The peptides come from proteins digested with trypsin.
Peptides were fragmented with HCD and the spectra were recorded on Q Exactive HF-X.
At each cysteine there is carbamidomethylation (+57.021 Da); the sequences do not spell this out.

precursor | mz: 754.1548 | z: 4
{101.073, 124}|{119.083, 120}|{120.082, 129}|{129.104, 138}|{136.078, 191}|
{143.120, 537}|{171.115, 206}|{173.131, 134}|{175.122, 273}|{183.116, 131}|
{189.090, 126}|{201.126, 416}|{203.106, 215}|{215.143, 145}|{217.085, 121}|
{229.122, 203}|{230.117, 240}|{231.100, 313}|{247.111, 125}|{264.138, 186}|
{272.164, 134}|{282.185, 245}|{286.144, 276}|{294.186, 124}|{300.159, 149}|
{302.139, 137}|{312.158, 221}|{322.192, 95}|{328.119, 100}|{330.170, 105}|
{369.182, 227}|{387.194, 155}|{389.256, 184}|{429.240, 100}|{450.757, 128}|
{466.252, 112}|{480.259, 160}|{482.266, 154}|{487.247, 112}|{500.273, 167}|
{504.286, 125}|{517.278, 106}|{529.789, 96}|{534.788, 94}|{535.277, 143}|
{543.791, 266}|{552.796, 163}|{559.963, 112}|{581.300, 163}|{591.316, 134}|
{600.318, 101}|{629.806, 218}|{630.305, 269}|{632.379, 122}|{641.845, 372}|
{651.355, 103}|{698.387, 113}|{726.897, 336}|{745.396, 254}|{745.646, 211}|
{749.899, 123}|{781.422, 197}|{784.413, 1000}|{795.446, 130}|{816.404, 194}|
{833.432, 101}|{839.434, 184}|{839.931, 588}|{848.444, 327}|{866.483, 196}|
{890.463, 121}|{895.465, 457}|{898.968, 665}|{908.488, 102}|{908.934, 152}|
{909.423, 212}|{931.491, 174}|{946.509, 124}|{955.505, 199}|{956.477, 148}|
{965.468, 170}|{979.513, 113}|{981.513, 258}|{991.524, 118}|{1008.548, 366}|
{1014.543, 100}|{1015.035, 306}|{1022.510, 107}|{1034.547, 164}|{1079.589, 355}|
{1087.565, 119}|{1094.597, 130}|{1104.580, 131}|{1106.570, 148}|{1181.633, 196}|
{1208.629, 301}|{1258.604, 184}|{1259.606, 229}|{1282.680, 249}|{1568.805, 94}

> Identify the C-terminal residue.
Arginine (R).

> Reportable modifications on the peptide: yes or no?
Yes, the peptide has deamidation on N15.

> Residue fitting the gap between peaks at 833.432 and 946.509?
A difference of 113.077 is observed; it matches leucine or isoleucine (L/I), residue mass 113.084.

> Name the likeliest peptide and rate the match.
QYGGKDALLSALTQN[Deamidated]GITSIDAYKDTLR
How sure: confident, 99%
Competing matches: none found

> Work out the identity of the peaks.
a1 = 101.073, immonium Y = 136.078, y1 = 175.122, a2 = 264.138, internal LSA = 272.164, internal N[Deamidated]GI = 286.144, internal DAL = 300.159, internal DTL-H2O = 312.158, internal DTL = 330.170, internal N[Deamidated]GIT = 387.194, y3 = 389.256, y4 = 504.286, b10²⁺ = 517.278, b11-H2O²⁺ = 543.791, b11²⁺ = 552.796, y10²⁺ = 591.316, y5 = 632.379, y11²⁺ = 641.845, b13-NH3²⁺ = 651.355, y12²⁺ = 698.387, y13²⁺ = 726.897, prec-NH3⁴⁺ = 749.899, y14²⁺ = 784.413, y6 = 795.446, b8-NH3 = 816.404, b8 = 833.432, y15-H2O²⁺ = 839.434, y15-NH3²⁺ = 839.931, y15²⁺ = 848.444, y7 = 866.483, y16-NH3²⁺ = 890.463, y16²⁺ = 898.968, b9 = 946.509, y17²⁺ = 955.505, y8 = 981.513, y19²⁺ = 1034.547, b11-NH3 = 1087.565, y9 = 1094.597, b11 = 1104.580, y10 = 1181.633, y11 = 1282.680

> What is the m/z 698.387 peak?
At m/z 698.387: y12²⁺, corresponding to the last 12 residues (ITSIDAYKDTLR), charge 2+.

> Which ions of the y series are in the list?
y1, y3, y4, y5, y6, y7, y8, y9, y10, y11, y12, y13, y14, y15, y16, y17 and y19.

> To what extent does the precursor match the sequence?
Error +16.5 ppm vs. calculated m/z 754.1424.